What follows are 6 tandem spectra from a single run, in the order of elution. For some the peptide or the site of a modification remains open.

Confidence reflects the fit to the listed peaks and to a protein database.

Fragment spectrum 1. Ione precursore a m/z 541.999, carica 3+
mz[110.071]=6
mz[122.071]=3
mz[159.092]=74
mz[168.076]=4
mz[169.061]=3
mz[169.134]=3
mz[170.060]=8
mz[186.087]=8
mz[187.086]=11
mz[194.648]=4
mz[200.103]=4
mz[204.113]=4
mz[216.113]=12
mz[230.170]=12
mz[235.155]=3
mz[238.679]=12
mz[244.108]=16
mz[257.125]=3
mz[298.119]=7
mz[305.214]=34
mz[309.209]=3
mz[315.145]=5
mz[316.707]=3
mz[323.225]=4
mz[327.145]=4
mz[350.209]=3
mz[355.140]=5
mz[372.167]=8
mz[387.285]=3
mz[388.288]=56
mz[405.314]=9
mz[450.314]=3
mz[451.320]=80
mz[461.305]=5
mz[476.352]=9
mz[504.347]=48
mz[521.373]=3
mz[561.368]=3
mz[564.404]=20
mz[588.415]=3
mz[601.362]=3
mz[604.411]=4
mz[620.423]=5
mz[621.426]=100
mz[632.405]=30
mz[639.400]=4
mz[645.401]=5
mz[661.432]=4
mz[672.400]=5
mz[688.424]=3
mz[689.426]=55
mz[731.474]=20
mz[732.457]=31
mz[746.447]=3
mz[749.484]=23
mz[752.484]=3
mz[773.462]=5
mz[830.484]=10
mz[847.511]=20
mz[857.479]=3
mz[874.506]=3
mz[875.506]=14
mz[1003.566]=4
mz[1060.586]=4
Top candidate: K[TMTpro]AQGWQGLK[TMTpro], probable
Fragment assignments:
mz[110.071]=6 "n/a"
mz[122.071]=3 "n/a"
mz[159.092]=74 "immonium W"
mz[168.076]=4 "n/a"
mz[169.061]=3 "n/a"
mz[169.134]=3 "n/a"
mz[170.060]=8 "n/a"
mz[186.087]=8 "int QG"
mz[187.086]=11 "n/a"
mz[194.648]=4 "n/a"
mz[200.103]=4 "int AQ"
mz[204.113]=4 "n/a"
mz[216.113]=12 "int GW-CO"
mz[230.170]=12 "n/a"
mz[235.155]=3 "n/a"
mz[238.679]=12 "n/a"
mz[244.108]=16 "int GW"
mz[257.125]=3 "int AQG"
mz[298.119]=7 "n/a"
mz[305.214]=34 "intact tag"
mz[309.209]=3 "n/a"
mz[315.145]=5 "int WQ"
mz[316.707]=3 "b3²⁺"
mz[323.225]=4 "n/a"
mz[327.145]=4 "n/a"
mz[350.209]=3 "n/a"
mz[355.140]=5 "n/a"
mz[372.167]=8 "int QGW"
mz[387.285]=3 "n/a"
mz[388.288]=56 "n/a"
mz[405.314]=9 "a1"
mz[450.314]=3 "n/a"
mz[451.320]=80 "y1"
mz[461.305]=5 "n/a"
mz[476.352]=9 "a2"
mz[504.347]=48 "b2"
mz[521.373]=3 "n/a"
mz[561.368]=3 "n/a"
mz[564.404]=20 "y2"
mz[588.415]=3 "n/a"
mz[601.362]=3 "n/a"
mz[604.411]=4 "a3"
mz[620.423]=5 "n/a"
mz[621.426]=100 "y3"
mz[632.405]=30 "b3"
mz[639.400]=4 "n/a"
mz[645.401]=5 "n/a"
mz[661.432]=4 "a4"
mz[672.400]=5 "b4-NH3"
mz[688.424]=3 "n/a"
mz[689.426]=55 "b4"
mz[731.474]=20 "y4-H2O"
mz[732.457]=31 "y4-NH3"
mz[746.447]=3 "n/a"
mz[749.484]=23 "y4"
mz[752.484]=3 "n/a"
mz[773.462]=5 "n/a"
mz[830.484]=10 "n/a"
mz[847.511]=20 "a5"
mz[857.479]=3 "n/a"
mz[874.506]=3 "n/a"
mz[875.506]=14 "b5"
mz[1003.566]=4 "b6"
mz[1060.586]=4 "b7"

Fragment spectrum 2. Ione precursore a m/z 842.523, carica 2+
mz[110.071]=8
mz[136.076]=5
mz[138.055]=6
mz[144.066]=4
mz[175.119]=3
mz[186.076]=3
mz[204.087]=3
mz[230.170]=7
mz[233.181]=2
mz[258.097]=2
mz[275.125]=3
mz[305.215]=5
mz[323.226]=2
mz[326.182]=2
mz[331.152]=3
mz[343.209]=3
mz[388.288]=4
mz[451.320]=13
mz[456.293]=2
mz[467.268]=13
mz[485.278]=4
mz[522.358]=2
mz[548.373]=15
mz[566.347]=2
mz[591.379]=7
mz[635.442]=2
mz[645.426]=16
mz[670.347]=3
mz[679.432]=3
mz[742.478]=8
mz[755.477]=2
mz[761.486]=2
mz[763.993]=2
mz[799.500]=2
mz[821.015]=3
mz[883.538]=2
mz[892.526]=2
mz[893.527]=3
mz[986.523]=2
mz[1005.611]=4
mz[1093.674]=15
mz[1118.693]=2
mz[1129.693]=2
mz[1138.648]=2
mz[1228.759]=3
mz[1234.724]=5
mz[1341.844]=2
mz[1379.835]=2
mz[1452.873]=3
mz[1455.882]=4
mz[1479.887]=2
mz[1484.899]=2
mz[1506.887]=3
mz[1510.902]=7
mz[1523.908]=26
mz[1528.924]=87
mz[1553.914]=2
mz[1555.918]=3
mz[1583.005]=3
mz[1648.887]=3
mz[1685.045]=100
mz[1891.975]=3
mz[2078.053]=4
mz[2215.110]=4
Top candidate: TGK[TMTpro]PIQSLVLPAR, probable
Fragment assignments:
mz[110.071]=8 "n/a"
mz[136.076]=5 "n/a"
mz[138.055]=6 "n/a"
mz[144.066]=4 "n/a"
mz[175.119]=3 "y1"
mz[186.076]=3 "n/a"
mz[204.087]=3 "n/a"
mz[230.170]=7 "n/a"
mz[233.181]=2 "n/a"
mz[258.097]=2 "n/a"
mz[275.125]=3 "n/a"
mz[305.215]=5 "intact tag"
mz[323.226]=2 "n/a"
mz[326.182]=2 "y3-NH3"
mz[331.152]=3 "n/a"
mz[343.209]=3 "y3"
mz[388.288]=4 "n/a"
mz[451.320]=13 "n/a"
mz[456.293]=2 "y4"
mz[467.268]=13 "n/a"
mz[485.278]=4 "n/a"
mz[522.358]=2 "n/a"
mz[548.373]=15 "n/a"
mz[566.347]=2 "n/a"
mz[591.379]=7 "b3"
mz[635.442]=2 "n/a"
mz[645.426]=16 "n/a"
mz[670.347]=3 "n/a"
mz[679.432]=3 "n/a"
mz[742.478]=8 "n/a"
mz[755.477]=2 "y7"
mz[761.486]=2 "n/a"
mz[763.993]=2 "n/a"
mz[799.500]=2 "n/a"
mz[821.015]=3 "n/a"
mz[883.538]=2 "y8"
mz[892.526]=2 "n/a"
mz[893.527]=3 "n/a"
mz[986.523]=2 "n/a"
mz[1005.611]=4 "n/a"
mz[1093.674]=15 "y10"
mz[1118.693]=2 "n/a"
mz[1129.693]=2 "b8"
mz[1138.648]=2 "n/a"
mz[1228.759]=3 "b9"
mz[1234.724]=5 "n/a"
mz[1341.844]=2 "b10"
mz[1379.835]=2 "n/a"
mz[1452.873]=3 "n/a"
mz[1455.882]=4 "n/a"
mz[1479.887]=2 "n/a"
mz[1484.899]=2 "n/a"
mz[1506.887]=3 "n/a"
mz[1510.902]=7 "n/a"
mz[1523.908]=26 "n/a"
mz[1528.924]=87 "n/a"
mz[1553.914]=2 "n/a"
mz[1555.918]=3 "n/a"
mz[1583.005]=3 "y12"
mz[1648.887]=3 "n/a"
mz[1685.045]=100 "n/a"
mz[1891.975]=3 "n/a"
mz[2078.053]=4 "n/a"
mz[2215.110]=4 "n/a"

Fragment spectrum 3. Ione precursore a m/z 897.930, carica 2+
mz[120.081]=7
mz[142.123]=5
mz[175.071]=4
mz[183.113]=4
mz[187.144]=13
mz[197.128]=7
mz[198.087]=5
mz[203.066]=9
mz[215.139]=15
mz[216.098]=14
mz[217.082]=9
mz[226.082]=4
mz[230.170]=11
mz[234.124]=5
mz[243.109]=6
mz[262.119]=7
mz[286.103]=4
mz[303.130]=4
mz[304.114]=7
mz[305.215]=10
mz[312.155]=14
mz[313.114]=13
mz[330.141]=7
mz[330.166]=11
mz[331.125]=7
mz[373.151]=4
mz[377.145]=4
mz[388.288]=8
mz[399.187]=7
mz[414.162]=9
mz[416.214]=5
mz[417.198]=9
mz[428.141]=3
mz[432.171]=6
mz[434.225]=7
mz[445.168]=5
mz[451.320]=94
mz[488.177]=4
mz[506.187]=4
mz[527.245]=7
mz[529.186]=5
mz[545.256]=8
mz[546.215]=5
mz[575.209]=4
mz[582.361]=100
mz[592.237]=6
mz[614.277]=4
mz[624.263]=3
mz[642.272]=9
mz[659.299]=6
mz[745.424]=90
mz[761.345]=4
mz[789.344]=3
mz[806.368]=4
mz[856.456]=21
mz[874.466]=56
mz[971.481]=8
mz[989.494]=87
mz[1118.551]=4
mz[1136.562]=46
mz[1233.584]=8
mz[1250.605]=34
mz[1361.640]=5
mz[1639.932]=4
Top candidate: LTDSQNFDEYMK[TMTpro], confident
Fragment assignments:
mz[120.081]=7 "immonium F"
mz[142.123]=5 "n/a"
mz[175.071]=4 "int DS-CO"
mz[183.113]=4 "n/a"
mz[187.144]=13 "a2"
mz[197.128]=7 "b2-H2O"
mz[198.087]=5 "int SQ-H2O"
mz[203.066]=9 "int DS"
mz[215.139]=15 "b2"
mz[216.098]=14 "int SQ"
mz[217.082]=9 "int TD"
mz[226.082]=4 "n/a"
mz[230.170]=11 "n/a"
mz[234.124]=5 "int NF-CO"
mz[243.109]=6 "int QN"
mz[262.119]=7 "int NF"
mz[286.103]=4 "int TDS-H2O"
mz[303.130]=4 "n/a"
mz[304.114]=7 "int TDS"
mz[305.215]=10 "intact tag"
mz[312.155]=14 "b3-H2O"
mz[313.114]=13 "int DSQ-H2O"
mz[330.141]=7 "int SQN"
mz[330.166]=11 "b3"
mz[331.125]=7 "int DSQ"
mz[373.151]=4 "n/a"
mz[377.145]=4 "int NFD"
mz[388.288]=8 "n/a"
mz[399.187]=7 "b4-H2O"
mz[414.162]=9 "n/a"
mz[416.214]=5 "n/a"
mz[417.198]=9 "b4"
mz[428.141]=3 "n/a"
mz[432.171]=6 "int TDSQ"
mz[434.225]=7 "n/a"
mz[445.168]=5 "int DSQN"
mz[451.320]=94 "y1"
mz[488.177]=4 "n/a"
mz[506.187]=4 "int NFDE"
mz[527.245]=7 "b5-H2O"
mz[529.186]=5 "n/a"
mz[545.256]=8 "b5"
mz[546.215]=5 "n/a"
mz[575.209]=4 "n/a"
mz[582.361]=100 "y2"
mz[592.237]=6 "n/a"
mz[614.277]=4 "n/a"
mz[624.263]=3 "n/a"
mz[642.272]=9 "b6-NH3"
mz[659.299]=6 "b6"
mz[745.424]=90 "y3"
mz[761.345]=4 "n/a"
mz[789.344]=3 "b7-NH3"
mz[806.368]=4 "b7"
mz[856.456]=21 "y4-H2O"
mz[874.466]=56 "y4"
mz[971.481]=8 "y5-H2O"
mz[989.494]=87 "y5"
mz[1118.551]=4 "y6-H2O"
mz[1136.562]=46 "y6"
mz[1233.584]=8 "y7-NH3"
mz[1250.605]=34 "y7"
mz[1361.640]=5 "y8-NH3"
mz[1639.932]=4 "n/a"

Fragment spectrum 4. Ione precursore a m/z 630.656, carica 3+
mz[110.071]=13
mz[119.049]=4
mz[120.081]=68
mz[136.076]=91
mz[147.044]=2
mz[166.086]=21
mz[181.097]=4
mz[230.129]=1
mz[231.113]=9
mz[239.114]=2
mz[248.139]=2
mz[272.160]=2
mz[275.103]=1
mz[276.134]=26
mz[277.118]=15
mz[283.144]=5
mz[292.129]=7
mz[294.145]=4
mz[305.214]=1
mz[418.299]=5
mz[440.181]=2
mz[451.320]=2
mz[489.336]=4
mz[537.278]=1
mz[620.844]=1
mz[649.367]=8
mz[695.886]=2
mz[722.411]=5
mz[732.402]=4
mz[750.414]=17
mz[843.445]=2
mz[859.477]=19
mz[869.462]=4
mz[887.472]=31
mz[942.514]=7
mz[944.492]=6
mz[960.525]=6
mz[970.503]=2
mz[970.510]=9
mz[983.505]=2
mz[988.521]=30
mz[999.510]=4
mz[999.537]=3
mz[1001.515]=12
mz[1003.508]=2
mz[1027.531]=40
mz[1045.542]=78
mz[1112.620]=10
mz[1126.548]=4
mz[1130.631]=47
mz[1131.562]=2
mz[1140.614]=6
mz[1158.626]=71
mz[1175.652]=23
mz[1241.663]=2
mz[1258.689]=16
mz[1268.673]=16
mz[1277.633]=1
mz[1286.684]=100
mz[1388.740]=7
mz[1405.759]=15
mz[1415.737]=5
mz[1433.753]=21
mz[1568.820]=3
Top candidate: [TMTpro]-LAC[Carbamidomethyl]THTGIQFYQF, confident
Fragment assignments:
mz[110.071]=13 "immonium H"
mz[119.049]=4 "n/a"
mz[120.081]=68 "immonium F"
mz[136.076]=91 "immonium Y"
mz[147.044]=2 "n/a"
mz[166.086]=21 "y1"
mz[181.097]=4 "n/a"
mz[230.129]=1 "n/a"
mz[231.113]=9 "n/a"
mz[239.114]=2 "int TH"
mz[248.139]=2 "n/a"
mz[272.160]=2 "int TGI"
mz[275.103]=1 "n/a"
mz[276.134]=26 "y2-H2O"
mz[277.118]=15 "y2-NH3"
mz[283.144]=5 "n/a"
mz[292.129]=7 "int YQ"
mz[294.145]=4 "y2"
mz[305.214]=1 "intact tag"
mz[418.299]=5 "b1"
mz[440.181]=2 "y3-NH3"
mz[451.320]=2 "n/a"
mz[489.336]=4 "b2"
mz[537.278]=1 "n/a"
mz[620.844]=1 "n/a"
mz[649.367]=8 "b3"
mz[695.886]=2 "n/a"
mz[722.411]=5 "n/a"
mz[732.402]=4 "b4-H2O"
mz[750.414]=17 "b4"
mz[843.445]=2 "n/a"
mz[859.477]=19 "a5"
mz[869.462]=4 "b5-H2O"
mz[887.472]=31 "b5"
mz[942.514]=7 "n/a"
mz[944.492]=6 "n/a"
mz[960.525]=6 "a6"
mz[970.503]=2 "n/a"
mz[970.510]=9 "b6-H2O"
mz[983.505]=2 "n/a"
mz[988.521]=30 "b6"
mz[999.510]=4 "n/a"
mz[999.537]=3 "n/a"
mz[1001.515]=12 "n/a"
mz[1003.508]=2 "n/a"
mz[1027.531]=40 "b7-H2O"
mz[1045.542]=78 "b7"
mz[1112.620]=10 "n/a"
mz[1126.548]=4 "n/a"
mz[1130.631]=47 "a8"
mz[1131.562]=2 "n/a"
mz[1140.614]=6 "b8-H2O"
mz[1158.626]=71 "b8"
mz[1175.652]=23 "n/a"
mz[1241.663]=2 "n/a"
mz[1258.689]=16 "a9"
mz[1268.673]=16 "b9-H2O"
mz[1277.633]=1 "n/a"
mz[1286.684]=100 "b9"
mz[1388.740]=7 "n/a"
mz[1405.759]=15 "a10"
mz[1415.737]=5 "b10-H2O"
mz[1433.753]=21 "b10"
mz[1568.820]=3 "n/a"

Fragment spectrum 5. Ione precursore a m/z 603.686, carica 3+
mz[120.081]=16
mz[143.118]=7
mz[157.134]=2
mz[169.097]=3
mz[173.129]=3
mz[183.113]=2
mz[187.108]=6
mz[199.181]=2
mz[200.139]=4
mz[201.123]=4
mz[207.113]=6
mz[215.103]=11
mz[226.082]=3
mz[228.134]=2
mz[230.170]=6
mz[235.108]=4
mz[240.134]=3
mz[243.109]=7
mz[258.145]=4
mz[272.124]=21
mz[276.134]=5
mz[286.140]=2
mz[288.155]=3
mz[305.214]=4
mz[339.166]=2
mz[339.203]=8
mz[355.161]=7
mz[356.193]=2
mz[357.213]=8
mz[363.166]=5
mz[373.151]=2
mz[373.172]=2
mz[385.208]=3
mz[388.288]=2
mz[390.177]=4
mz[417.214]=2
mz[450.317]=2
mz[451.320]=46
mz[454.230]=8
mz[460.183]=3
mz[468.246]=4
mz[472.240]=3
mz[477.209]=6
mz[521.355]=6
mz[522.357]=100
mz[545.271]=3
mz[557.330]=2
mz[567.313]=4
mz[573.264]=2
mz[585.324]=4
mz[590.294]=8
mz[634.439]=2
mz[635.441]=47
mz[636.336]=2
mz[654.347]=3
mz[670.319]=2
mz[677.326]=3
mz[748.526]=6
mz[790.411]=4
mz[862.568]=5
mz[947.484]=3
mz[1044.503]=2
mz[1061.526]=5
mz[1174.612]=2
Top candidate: VDGISISFQNLLAK[TMTpro], confident
Fragment assignments:
mz[120.081]=16 "immonium F"
mz[143.118]=7 "n/a"
mz[157.134]=2 "n/a"
mz[169.097]=3 "n/a"
mz[173.129]=3 "int IS-CO"
mz[183.113]=2 "int IS-H2O"
mz[187.108]=6 "a2"
mz[199.181]=2 "n/a"
mz[200.139]=4 "int NL-CO"
mz[201.123]=4 "int IS"
mz[207.113]=6 "int SF-CO"
mz[215.103]=11 "b2"
mz[226.082]=3 "n/a"
mz[228.134]=2 "int NL"
mz[230.170]=6 "n/a"
mz[235.108]=4 "int SF"
mz[240.134]=3 "int GIS-H2O"
mz[243.109]=7 "int QN"
mz[258.145]=4 "int GIS"
mz[272.124]=21 "b3"
mz[276.134]=5 "int FQ"
mz[286.140]=2 "int DGI"
mz[288.155]=3 "int SIS"
mz[305.214]=4 "intact tag"
mz[339.166]=2 "n/a"
mz[339.203]=8 "n/a"
mz[355.161]=7 "n/a"
mz[356.193]=2 "int QNL"
mz[357.213]=8 "a4"
mz[363.166]=5 "int SFQ"
mz[373.151]=2 "n/a"
mz[373.172]=2 "int DGIS"
mz[385.208]=3 "b4"
mz[388.288]=2 "n/a"
mz[390.177]=4 "int FQN"
mz[417.214]=2 "n/a"
mz[450.317]=2 "n/a"
mz[451.320]=46 "y1"
mz[454.230]=8 "b5-H2O"
mz[460.183]=3 "n/a"
mz[468.246]=4 "n/a"
mz[472.240]=3 "b5"
mz[477.209]=6 "int SFQN"
mz[521.355]=6 "n/a"
mz[522.357]=100 "y2"
mz[545.271]=3 "n/a"
mz[557.330]=2 "a6"
mz[567.313]=4 "b6-H2O"
mz[573.264]=2 "n/a"
mz[585.324]=4 "b6"
mz[590.294]=8 "n/a"
mz[634.439]=2 "n/a"
mz[635.441]=47 "y3"
mz[636.336]=2 "n/a"
mz[654.347]=3 "b7-H2O"
mz[670.319]=2 "n/a"
mz[677.326]=3 "n/a"
mz[748.526]=6 "y4"
mz[790.411]=4 "n/a"
mz[862.568]=5 "y5"
mz[947.484]=3 "b9"
mz[1044.503]=2 "b10-NH3"
mz[1061.526]=5 "b10"
mz[1174.612]=2 "b11"

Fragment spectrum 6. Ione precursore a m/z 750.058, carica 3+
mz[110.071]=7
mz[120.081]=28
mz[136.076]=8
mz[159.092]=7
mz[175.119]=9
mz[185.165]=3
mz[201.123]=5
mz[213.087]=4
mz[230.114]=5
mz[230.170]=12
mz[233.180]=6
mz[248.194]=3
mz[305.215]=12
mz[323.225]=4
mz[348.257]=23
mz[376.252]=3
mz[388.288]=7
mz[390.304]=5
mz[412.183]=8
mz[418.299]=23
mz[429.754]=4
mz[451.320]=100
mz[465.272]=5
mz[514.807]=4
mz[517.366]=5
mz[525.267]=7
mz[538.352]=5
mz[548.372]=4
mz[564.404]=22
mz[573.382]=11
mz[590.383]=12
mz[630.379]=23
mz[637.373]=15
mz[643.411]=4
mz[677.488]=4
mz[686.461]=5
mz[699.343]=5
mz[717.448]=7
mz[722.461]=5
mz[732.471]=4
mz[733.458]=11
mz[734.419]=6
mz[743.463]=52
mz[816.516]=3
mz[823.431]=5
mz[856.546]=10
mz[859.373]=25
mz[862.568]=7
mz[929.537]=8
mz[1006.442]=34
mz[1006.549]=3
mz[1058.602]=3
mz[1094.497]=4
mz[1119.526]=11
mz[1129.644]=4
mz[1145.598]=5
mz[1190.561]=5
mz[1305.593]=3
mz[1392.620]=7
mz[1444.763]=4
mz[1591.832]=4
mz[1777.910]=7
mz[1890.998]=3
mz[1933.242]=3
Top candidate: [TMTpro]-LPDLISDALFC[Carbamidomethyl]N[Ammonia-loss]GQIER, possible; or [TMTpro]-LPDLISDALFC[Carbamidomethyl]NGQ[Ammonia-loss]IER, unlikely
The fragments leave the site open.
Fragment assignments, taking the likeliest candidate:
mz[110.071]=7 "n/a"
mz[120.081]=28 "immonium F"
mz[136.076]=8 "n/a"
mz[159.092]=7 "n/a"
mz[175.119]=9 "y1"
mz[185.165]=3 "n/a"
mz[201.123]=5 "n/a"
mz[213.087]=4 "n/a"
mz[230.114]=5 "n/a"
mz[230.170]=12 "n/a"
mz[233.180]=6 "n/a"
mz[248.194]=3 "n/a"
mz[305.215]=12 "intact tag"
mz[323.225]=4 "n/a"
mz[348.257]=23 "n/a"
mz[376.252]=3 "n/a"
mz[388.288]=7 "n/a"
mz[390.304]=5 "a1"
mz[412.183]=8 "n/a"
mz[418.299]=23 "b1"
mz[429.754]=4 "n/a"
mz[451.320]=100 "n/a"
mz[465.272]=5 "n/a"
mz[514.807]=4 "n/a"
mz[517.366]=5 "n/a"
mz[525.267]=7 "n/a"
mz[538.352]=5 "n/a"
mz[548.372]=4 "n/a"
mz[564.404]=22 "n/a"
mz[573.382]=11 "n/a"
mz[590.383]=12 "n/a"
mz[630.379]=23 "b3"
mz[637.373]=15 "n/a"
mz[643.411]=4 "n/a"
mz[677.488]=4 "n/a"
mz[686.461]=5 "n/a"
mz[699.343]=5 "y6"
mz[717.448]=7 "n/a"
mz[722.461]=5 "n/a"
mz[732.471]=4 "n/a"
mz[733.458]=11 "n/a"
mz[734.419]=6 "n/a"
mz[743.463]=52 "b4"
mz[816.516]=3 "n/a"
mz[823.431]=5 "n/a"
mz[856.546]=10 "b5"
mz[859.373]=25 "y7"
mz[862.568]=7 "n/a"
mz[929.537]=8 "n/a"
mz[1006.442]=34 "y8"
mz[1006.549]=3 "n/a"
mz[1058.602]=3 "b7"
mz[1094.497]=4 "n/a"
mz[1119.526]=11 "y9"
mz[1129.644]=4 "b8"
mz[1145.598]=5 "n/a"
mz[1190.561]=5 "y10"
mz[1305.593]=3 "y11"
mz[1392.620]=7 "y12"
mz[1444.763]=4 "n/a"
mz[1591.832]=4 "n/a"
mz[1777.910]=7 "n/a"
mz[1890.998]=3 "n/a"
mz[1933.242]=3 "n/a"

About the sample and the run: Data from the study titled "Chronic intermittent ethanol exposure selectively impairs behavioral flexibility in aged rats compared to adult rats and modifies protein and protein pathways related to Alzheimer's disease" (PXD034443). The sample was taken from Rattus norvegicus. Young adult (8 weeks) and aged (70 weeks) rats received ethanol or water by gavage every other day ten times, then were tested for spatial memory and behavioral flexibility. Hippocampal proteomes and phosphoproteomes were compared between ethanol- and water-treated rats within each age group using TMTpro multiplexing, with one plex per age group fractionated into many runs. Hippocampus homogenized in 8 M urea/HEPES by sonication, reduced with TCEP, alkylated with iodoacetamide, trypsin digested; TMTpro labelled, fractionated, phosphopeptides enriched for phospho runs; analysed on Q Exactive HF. The sample: material: hippocampus; time: young adult (8 weeks old at start); tmt mix: ethanol gavage and water gavage rats; fraction: 11. Digestion enzyme: trypsin. Run on Q Exactive HF.